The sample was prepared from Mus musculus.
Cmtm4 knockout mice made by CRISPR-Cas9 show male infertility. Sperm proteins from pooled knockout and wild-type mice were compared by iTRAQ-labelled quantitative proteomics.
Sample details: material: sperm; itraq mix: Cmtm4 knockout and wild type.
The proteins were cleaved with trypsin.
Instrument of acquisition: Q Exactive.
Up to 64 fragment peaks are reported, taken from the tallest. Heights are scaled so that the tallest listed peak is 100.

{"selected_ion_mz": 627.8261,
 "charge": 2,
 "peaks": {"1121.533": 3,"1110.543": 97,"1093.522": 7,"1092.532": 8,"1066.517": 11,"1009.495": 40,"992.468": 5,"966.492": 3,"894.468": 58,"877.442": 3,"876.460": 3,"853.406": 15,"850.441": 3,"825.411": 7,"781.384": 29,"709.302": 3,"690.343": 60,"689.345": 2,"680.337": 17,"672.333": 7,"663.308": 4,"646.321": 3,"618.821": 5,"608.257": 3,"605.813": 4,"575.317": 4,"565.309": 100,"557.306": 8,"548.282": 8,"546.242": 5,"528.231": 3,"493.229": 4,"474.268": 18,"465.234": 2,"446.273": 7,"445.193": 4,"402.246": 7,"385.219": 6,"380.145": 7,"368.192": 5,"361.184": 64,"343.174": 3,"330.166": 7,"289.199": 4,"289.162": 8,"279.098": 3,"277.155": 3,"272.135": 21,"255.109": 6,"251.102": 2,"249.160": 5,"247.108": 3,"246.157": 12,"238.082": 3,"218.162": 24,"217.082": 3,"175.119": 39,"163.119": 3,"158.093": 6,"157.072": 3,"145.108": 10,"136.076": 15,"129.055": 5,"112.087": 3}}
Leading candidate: [iTRAQ4plex]-TDLTDYLNR (0.99)
Mass error: +0.2 ppm
Intensity explained: 78%
Taxon: Mus musculus
Neutral mass: 1253.638 Da
Interpreted peaks: Imm-R-17 = 112.087, Imm-Y = 136.076, intact tag = 145.108, y(1)-17 = 158.093, y(1) = 175.119, int TD = 217.082, a(1) = 218.162, b(1) = 246.157, int YL-28 = 249.160, int DY-28 = 251.102, y(2)-17 = 272.135, int YL = 277.155, int DY = 279.098, y(2) = 289.162, int DLT = 330.166, b(2)-18 = 343.174, b(2) = 361.184, int TDY = 380.145, y(3)-17 = 385.219, y(3) = 402.246, int DLTD = 445.193, a(3) = 446.273, b(3) = 474.268, int LTDY = 493.229, y(4)-17 = 548.282, b(4)-18 = 557.306, y(4) = 565.309, b(4) = 575.317, precursor-18^2+ = 618.821, y(5)-17 = 663.308, b(5)-18 = 672.333, y(5) = 680.337, b(5) = 690.343, y(6) = 781.384, a(6) = 825.411, b(6) = 853.406, y(7)-18 = 876.460, y(7)-17 = 877.442, y(7) = 894.468, b(7) = 966.492, y(8)-17 = 992.468, y(8) = 1009.495